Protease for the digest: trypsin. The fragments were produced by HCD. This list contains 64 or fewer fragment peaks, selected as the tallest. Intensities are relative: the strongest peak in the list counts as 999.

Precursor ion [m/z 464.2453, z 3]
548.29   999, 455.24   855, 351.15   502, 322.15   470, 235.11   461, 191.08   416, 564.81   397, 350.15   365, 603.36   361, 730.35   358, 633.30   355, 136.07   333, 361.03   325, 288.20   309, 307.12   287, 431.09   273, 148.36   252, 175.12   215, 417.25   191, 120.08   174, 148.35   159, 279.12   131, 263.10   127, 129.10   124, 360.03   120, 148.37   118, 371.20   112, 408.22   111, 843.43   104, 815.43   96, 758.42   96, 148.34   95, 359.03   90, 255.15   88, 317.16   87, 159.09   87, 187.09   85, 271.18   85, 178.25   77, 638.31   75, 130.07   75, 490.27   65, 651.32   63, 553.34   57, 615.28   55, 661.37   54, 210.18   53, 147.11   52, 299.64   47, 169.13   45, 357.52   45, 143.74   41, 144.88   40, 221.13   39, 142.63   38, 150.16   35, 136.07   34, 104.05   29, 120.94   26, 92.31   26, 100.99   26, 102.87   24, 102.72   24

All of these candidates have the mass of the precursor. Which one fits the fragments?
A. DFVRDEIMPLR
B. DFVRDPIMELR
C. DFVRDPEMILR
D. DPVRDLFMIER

(B)

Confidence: firm, 99%
Peak labels:
104.05  imm M
120.08  imm F
175.12  y1
235.11  a2
263.10  b2
271.18  y2-NH3
288.20  y2
317.16  b5++
371.20  y6-NH3++
417.25  y3
548.29  y4
564.81  y9++
615.28  b5-H2O
633.30  b5
661.37  y5
730.35  b6
758.42  y6
843.43  b7